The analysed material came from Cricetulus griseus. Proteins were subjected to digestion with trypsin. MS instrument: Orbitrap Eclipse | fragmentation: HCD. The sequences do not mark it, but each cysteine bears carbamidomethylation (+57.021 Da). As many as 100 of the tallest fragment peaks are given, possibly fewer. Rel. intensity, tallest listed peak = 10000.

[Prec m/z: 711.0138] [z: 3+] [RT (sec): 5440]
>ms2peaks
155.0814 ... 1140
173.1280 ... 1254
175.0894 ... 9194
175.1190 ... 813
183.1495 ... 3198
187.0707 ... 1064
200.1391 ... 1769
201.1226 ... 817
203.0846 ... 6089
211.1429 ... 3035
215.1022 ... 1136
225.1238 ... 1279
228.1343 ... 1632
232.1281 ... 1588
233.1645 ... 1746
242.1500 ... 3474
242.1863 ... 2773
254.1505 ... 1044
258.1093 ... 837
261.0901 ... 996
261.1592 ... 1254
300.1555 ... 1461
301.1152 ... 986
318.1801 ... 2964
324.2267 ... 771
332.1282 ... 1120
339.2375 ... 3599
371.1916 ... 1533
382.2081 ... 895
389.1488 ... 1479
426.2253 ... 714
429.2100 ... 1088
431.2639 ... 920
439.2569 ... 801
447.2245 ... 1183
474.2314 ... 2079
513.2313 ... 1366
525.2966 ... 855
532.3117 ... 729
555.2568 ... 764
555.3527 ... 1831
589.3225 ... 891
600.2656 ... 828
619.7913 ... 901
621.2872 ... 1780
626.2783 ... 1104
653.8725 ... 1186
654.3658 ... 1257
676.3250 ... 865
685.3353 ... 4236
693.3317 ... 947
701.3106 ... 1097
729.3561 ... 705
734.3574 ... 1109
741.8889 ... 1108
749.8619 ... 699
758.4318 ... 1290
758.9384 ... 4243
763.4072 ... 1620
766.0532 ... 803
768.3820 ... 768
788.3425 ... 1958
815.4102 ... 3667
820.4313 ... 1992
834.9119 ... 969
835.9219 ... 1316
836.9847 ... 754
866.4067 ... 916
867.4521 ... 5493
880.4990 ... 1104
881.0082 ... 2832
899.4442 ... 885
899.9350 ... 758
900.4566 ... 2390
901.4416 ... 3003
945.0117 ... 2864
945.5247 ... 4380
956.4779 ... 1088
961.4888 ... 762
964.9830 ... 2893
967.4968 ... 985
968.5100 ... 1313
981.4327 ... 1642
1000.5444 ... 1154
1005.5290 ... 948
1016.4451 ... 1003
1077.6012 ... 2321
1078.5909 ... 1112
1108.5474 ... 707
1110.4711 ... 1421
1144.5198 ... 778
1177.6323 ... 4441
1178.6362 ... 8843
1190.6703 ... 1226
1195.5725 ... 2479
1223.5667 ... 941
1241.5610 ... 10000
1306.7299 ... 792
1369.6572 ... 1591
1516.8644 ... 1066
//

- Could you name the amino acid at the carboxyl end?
  That is leucine or isoleucine (L/I).

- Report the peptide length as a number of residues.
  Residue count: 20.

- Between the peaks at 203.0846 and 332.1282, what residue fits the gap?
  The two peaks differ by 129.0436; this matches glutamate (E), residue mass 129.0426.

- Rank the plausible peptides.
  {"AMEGIFIKPGADLSTSHDEL": 0.99}

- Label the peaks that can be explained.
  175.0894: a2; 203.0846: b2; 300.1555: int(EGI); 318.1801: int(GIF); 332.1282: b3; 339.2375: int(IKP); 389.1488: b4; 431.2639: int(GIFI); 447.2245: int(EGIF); 513.2313: y4; 600.2656: y5; 621.2872: y12(2+); 676.3250: y13-H2O(2+); 685.3353: y13(2+); 701.3106: y6; 788.3425: y7; 815.4102: y15(2+); 900.4566: y17(2+); 956.4779: y18-NH3(2+); 964.9830: y18(2+); 1016.4451: y9; 1144.5198: y11; 1223.5667: y12-H2O; 1241.5610: y12; 1369.6572: y13